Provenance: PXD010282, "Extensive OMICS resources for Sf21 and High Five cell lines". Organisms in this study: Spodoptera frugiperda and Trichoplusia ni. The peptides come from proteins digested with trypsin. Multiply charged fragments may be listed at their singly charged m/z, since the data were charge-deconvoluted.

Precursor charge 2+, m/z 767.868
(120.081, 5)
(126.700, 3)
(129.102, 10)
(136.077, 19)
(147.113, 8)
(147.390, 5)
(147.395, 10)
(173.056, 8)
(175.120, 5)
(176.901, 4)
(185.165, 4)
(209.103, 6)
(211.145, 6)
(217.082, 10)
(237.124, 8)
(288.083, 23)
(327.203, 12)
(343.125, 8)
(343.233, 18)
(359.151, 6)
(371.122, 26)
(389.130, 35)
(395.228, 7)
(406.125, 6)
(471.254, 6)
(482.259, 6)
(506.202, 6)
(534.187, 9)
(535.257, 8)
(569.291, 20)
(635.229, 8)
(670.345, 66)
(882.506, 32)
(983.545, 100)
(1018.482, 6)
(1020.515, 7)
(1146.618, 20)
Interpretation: DGDTYTLVTSSTFK - confident
Calculated monoisotopic mass: 1533.7199 Da; Explained intensity: 75%; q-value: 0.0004; Protein match: Fatty acid-binding protein, muscle (LOC113493519, A0A7E5VGA5); Protein positions: 45-58; Neutral mass: 1533.721 Da; Specificity: one end was not made by the enzyme; Order not shown by the fragments: D1-G2, L7-V8, T12-F13
Interpreted peaks: imm. F 120.08, y1-H2O 129.10, imm. Y 136.08, y1 147.11, b2 173.06, internal DT 217.08, b3 288.08, b4-H2O 371.12, b4 389.13, y3 395.23, y4 482.26, b5-H2O 534.19, y5 569.29, b6-H2O 635.23, y6 670.35, y8 882.51, y9 983.55, y10 1146.62